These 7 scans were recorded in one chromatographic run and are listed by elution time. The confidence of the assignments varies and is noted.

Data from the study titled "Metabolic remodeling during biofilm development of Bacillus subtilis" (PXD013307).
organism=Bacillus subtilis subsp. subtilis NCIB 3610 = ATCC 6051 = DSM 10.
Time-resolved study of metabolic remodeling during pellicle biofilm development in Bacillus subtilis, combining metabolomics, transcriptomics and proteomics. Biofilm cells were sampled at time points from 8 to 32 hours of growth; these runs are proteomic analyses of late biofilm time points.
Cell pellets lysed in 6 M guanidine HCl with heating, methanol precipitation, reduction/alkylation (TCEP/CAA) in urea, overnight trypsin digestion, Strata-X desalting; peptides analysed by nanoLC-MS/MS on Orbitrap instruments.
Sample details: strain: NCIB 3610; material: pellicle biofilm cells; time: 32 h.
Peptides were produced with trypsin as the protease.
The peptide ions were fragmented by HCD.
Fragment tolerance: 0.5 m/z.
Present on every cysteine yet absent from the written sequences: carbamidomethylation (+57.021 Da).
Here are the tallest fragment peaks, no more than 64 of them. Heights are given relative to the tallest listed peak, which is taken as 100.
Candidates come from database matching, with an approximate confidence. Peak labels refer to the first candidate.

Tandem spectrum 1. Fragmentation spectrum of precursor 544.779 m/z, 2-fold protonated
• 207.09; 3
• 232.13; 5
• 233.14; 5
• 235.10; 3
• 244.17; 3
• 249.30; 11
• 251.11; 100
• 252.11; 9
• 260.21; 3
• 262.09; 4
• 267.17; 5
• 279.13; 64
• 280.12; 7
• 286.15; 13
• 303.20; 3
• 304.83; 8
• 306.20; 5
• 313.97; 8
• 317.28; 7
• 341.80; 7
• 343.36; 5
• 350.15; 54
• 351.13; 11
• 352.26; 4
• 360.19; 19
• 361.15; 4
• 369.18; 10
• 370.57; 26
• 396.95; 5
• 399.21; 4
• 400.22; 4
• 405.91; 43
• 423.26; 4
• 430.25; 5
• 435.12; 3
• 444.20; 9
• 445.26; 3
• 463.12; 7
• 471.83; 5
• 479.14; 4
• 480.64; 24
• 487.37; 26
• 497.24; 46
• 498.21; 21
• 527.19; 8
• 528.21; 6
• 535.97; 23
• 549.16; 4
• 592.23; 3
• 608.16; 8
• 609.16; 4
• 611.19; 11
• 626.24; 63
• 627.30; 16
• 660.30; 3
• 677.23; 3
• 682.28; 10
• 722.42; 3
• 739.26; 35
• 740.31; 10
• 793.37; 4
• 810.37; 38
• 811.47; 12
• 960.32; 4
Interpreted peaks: y2 +RK 303.20 | y3 +G 360.19 | y4 +H 497.24 | y4^2+ 249.30 | y5 +E 626.24 | y6 +I 739.26 | y6^2+ 370.57 | y7 +A 810.37 | y7^2+ 405.91 | y8^2+ +Y 487.37 | b2 +DY 279.13 | b3 +A 350.15 | b4 +I 463.12 | b5 +E 592.23 | y2-17 286.15 | y6-17 722.42 | y7-17 793.37 | a2 251.11 | precursor-18^2+ 535.97 | b3 isotope 351.13 | y3 isotope 361.15 | y4 isotope 498.21 | y5 isotope 627.30 | y6 isotope 740.31 | y7 isotope 811.47
Peptide call: DYAIEHGRK
Match probability: 99%
Explained intensity: 74%; Cleavages seen: 7 of 8; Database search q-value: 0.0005; Stretches of unproven order: R8-K9

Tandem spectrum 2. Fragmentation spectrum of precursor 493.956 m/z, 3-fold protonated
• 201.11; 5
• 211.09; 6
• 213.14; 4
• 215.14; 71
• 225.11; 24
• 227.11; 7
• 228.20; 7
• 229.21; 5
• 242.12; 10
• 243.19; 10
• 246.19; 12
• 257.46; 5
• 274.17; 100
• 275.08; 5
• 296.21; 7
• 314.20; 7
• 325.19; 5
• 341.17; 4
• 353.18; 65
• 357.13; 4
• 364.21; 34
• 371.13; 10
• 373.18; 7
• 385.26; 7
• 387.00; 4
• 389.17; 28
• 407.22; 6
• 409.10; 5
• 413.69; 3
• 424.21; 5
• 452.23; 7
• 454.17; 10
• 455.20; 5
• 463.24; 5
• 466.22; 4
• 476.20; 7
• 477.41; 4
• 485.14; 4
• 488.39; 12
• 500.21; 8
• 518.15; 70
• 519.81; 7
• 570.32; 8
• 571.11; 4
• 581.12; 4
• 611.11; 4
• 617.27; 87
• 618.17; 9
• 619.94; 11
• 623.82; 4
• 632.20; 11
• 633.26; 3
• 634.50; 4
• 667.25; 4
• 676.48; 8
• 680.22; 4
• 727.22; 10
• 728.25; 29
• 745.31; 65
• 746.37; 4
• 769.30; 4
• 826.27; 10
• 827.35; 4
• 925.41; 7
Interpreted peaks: y2 +VK 246.19 | y6 632.20 | y7 +H 769.30 | y7^2+ 385.26 | y8 +G 826.27 | y9 +V 925.41 | y9^2+ 463.24 | y10^2+ +I 519.81 | y11^2+ +T 570.32 | y12^2+ +V 619.94 | y13^2+ +L 676.48 | b2 +KL 242.12 | b3 +V 341.17 | y3-18 357.13 | y9-18^2+ 454.17 | b2-17 225.11 | b4-18 424.21 | y6 isotope 633.26 | y8 isotope 827.35
Peptide call: KLVTIVGHGAEEVK
Match probability: 99%
Explained intensity: 17%; Cleavages seen: 9 of 13; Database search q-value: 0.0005; Stretches of unproven order: G9-E12, V13-K14

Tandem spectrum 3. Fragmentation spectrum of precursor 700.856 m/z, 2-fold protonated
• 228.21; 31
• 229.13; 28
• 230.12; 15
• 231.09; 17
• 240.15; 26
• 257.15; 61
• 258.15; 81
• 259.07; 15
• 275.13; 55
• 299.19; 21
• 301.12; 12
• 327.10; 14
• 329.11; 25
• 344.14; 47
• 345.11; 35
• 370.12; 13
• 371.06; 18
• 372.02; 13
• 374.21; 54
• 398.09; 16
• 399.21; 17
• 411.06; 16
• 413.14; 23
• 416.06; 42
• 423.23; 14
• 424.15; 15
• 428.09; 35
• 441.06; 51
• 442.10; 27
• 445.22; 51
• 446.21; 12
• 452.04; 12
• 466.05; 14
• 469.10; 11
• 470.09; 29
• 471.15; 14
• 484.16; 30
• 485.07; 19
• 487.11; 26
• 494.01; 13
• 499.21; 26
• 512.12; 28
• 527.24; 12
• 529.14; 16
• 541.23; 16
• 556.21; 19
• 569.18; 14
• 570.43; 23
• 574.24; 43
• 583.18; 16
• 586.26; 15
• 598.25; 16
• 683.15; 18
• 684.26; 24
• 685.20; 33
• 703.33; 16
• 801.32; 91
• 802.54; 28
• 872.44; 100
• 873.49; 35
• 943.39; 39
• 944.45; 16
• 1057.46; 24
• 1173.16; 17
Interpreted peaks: y2 +QK 275.13 | y3 +V 374.21 | y4 +A 445.22 | y5 +E 574.24 | y7 +VQ 801.32 | y8 +A 872.44 | y9 +A 943.39 | y10 +N 1057.46 | b3 +LN[Deamidated]D 344.14 | b5 +NA 529.14 | y2-18 257.15 | y2-17 258.15 | b3-17 327.10 | b4-17 441.06 | b5-17 512.12 | b6-17 583.18 | y4 isotope 446.21 | y8 isotope 873.49 | y9 isotope 944.45
Peptide call: LN[Deamidated]DNAAVQEAVQK
Match probability: 90%
Explained intensity: 48%; Cleavages seen: 8 of 12; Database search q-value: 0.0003; Stretches of unproven order: L1-D3, V7-Q8, Q12-K13

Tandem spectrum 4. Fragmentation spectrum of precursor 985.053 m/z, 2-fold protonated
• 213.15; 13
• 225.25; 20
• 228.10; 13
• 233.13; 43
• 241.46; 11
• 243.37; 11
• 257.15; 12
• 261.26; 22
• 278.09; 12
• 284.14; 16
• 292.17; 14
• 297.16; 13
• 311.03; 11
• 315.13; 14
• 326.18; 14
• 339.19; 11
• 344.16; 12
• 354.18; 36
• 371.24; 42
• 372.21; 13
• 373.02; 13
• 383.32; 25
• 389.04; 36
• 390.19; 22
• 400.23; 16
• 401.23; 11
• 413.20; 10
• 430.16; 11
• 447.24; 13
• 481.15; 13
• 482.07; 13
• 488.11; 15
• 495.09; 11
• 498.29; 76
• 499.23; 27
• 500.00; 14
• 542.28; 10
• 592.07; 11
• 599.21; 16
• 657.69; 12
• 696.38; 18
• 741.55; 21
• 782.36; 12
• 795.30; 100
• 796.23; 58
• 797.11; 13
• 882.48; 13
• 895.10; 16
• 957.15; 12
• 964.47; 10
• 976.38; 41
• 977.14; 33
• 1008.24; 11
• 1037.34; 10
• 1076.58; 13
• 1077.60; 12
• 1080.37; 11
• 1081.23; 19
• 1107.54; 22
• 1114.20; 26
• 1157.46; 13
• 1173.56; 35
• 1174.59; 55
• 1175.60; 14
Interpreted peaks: y3 +PVR 371.24 | y5 +VE 599.21 | y6 +P 696.38 | y7 +V 795.30 | b3 +RIL 383.32 | b4 +D 498.29 | b7 +ING 782.36 | b10 +LYD 1173.56 | y2-17 257.15 | y3-17 354.18 | b4-17 481.15 | precursor-17^2+ 976.38 | y3 isotope 372.21 | b4 isotope 499.23 | y7 isotope 796.23
Peptide call: RILDINGLYDVPVEPVR isolated at M+1
Match probability: 99%
Explained intensity: 40%; Cleavages seen: 7 of 16; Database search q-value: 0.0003; Stretches of unproven order: R1-L3, I5-G7, L8-D10, V13-E14, P15-R17

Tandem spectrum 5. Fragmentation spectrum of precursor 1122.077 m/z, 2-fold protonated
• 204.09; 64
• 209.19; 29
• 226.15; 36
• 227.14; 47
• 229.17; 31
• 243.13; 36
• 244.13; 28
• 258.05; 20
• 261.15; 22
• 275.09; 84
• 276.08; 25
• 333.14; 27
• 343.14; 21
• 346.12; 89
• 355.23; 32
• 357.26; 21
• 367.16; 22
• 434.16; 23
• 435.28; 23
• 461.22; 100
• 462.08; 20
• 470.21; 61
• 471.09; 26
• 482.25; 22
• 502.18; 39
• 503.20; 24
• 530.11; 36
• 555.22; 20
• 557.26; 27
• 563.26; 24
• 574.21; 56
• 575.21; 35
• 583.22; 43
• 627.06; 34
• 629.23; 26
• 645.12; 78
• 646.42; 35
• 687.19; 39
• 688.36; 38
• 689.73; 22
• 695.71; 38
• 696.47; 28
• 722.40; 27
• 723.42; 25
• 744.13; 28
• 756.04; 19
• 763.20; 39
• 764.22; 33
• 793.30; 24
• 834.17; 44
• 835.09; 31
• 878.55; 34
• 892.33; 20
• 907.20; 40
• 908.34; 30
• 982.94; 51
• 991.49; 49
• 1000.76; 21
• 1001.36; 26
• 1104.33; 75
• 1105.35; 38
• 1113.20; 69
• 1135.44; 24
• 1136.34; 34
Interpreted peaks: y3 +GEK 333.14 | y4 +T 434.16 | y5 +E 563.26 | y7 +AE 763.20 | y8 +E 892.33 | y9 +V 991.49 | y10 +L 1104.33 | y18^2+ 1000.76 | b2 +NK 243.13 | y2-18 258.05 | b2-17 226.15 | y10 isotope 1105.35
Peptide call: NKPEQDIISILVEAEETGEK isolated at M+1
Match probability: 65%
Alternative assignments: N[Deamidated]KPEQDIISILVEAEETGEK [15%]; NKPEQ[Deamidated]DIISILVEAEETGEK [5%]

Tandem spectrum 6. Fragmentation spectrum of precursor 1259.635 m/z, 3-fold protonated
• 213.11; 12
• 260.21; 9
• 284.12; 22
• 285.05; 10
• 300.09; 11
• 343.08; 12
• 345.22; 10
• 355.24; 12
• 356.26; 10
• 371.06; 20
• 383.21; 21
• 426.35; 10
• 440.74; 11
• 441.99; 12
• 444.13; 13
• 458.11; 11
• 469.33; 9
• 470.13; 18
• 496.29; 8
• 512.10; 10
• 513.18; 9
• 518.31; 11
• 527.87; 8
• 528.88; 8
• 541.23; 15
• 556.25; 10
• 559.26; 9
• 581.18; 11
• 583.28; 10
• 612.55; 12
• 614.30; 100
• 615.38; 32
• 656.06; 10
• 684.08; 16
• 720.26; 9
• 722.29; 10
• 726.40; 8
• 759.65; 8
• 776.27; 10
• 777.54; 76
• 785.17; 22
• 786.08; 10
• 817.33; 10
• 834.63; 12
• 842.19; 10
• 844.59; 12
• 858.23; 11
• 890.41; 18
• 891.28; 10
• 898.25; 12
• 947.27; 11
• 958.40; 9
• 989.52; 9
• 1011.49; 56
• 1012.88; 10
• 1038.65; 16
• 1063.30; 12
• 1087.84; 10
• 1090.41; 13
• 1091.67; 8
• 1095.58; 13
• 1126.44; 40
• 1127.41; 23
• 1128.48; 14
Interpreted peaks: y2 +IK 260.21 | y6 614.30 | y7 +Y 777.54 | y8 +I 890.41 | y9 +V 989.52 | y10 +T 1090.41 | b6 684.08 | b7 +T 785.17 | b8 +L 898.25 | b9 +I 1011.49 | b10 +D 1126.44 | y6 isotope 615.38 | b7 isotope 786.08 | y8 isotope 891.28 | b10 isotope 1127.41
Peptide call: HM[Oxidation]QN[Deamidated]GVTLIDPMNTYISPDAVIGSDTVIYPGTVIK
Match probability: 85%
Alternative assignments: HM[Oxidation]Q[Deamidated]NGVTLIDPMNTYISPDAVIGSDTVIYPGTVIK [5%]
Explained intensity: 44%; Cleavages seen: 11 of 34; Stretches of unproven order: H1-V6, P11-D25, P30-V33, I34-K35

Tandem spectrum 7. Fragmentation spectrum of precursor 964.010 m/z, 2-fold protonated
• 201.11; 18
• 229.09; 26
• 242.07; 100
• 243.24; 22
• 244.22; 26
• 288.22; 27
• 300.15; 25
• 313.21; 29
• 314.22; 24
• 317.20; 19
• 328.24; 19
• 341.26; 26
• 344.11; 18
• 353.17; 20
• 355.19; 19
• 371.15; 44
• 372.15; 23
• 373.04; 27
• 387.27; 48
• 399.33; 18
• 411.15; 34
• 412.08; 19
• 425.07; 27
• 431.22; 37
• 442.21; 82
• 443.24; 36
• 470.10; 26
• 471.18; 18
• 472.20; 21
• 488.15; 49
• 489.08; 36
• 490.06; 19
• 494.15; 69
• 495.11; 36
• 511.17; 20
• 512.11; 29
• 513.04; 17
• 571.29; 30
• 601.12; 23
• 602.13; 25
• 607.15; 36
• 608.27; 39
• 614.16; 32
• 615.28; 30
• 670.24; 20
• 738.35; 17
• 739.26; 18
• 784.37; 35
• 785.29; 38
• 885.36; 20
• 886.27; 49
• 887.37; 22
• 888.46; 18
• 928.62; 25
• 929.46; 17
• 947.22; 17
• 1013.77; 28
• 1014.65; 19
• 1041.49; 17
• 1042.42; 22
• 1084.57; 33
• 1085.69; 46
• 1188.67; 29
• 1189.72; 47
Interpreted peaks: y2 +LR 288.22 | y3 +V 387.27 | y7 785.29 | y8 +T 886.27 | y10 +AQ 1085.69 | b3 +VAA 242.07 | b4 +V 341.26 | b5 +E 470.10 | b7 +AE 670.24 | b11 1041.49 | a4 313.21 | a5 442.21 | y8 isotope 887.37
Peptide call: VAAVEAEGDAQTGIN[Deamidated]IVLR
Match probability: 55%
Alternative assignments: VAAVEAEGDAQ[Deamidated]TGINIVLR [30%]; anything else [15%]